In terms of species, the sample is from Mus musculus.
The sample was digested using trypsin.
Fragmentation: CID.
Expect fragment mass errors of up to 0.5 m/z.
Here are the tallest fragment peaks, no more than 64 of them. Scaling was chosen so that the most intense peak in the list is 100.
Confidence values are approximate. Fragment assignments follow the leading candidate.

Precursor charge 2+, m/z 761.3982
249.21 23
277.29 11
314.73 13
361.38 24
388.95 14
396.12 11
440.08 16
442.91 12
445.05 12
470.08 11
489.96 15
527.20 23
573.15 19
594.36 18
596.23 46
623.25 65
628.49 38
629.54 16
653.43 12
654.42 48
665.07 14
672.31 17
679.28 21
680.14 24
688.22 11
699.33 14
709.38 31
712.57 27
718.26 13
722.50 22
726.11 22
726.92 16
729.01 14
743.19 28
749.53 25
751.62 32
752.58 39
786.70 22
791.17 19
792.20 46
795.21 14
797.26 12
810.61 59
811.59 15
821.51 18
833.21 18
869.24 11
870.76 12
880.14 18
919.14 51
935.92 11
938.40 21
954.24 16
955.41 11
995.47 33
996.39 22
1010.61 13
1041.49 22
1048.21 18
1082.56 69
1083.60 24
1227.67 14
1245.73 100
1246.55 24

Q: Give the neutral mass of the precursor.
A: The expression (m/z − 1.00728) × 2 evaluates to 1520.782 Da.

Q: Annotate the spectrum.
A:
y6: 596.23
y7: 709.38
y8: 810.61
y9: 938.40
y10: 995.47
y11: 1082.56
y12: 1245.73
y12^2: 623.25
y13^2: 680.14
b2: 277.29
b3: 440.08
b4: 527.20
b9: 1041.49
b7-18: 795.21
a2 or y3-18: 249.21
y12-18 or a11: 1227.67
precursor-18^2: 752.58
y8 13C: 811.59
y10 13C: 996.39
y11 13C: 1083.60
y12 13C: 1246.55

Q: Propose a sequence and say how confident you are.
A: YLYSGQTLDTLGGK(+6)
Estimated confidence: 99%
Other possibilities: none close

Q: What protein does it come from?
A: Transforming growth factor-beta-induced protein ig-h3 (Tgfbi, P82198), residues 448 to 461.

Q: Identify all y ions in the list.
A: y6, y7, y8, y9, y10, y11, y12 and y13.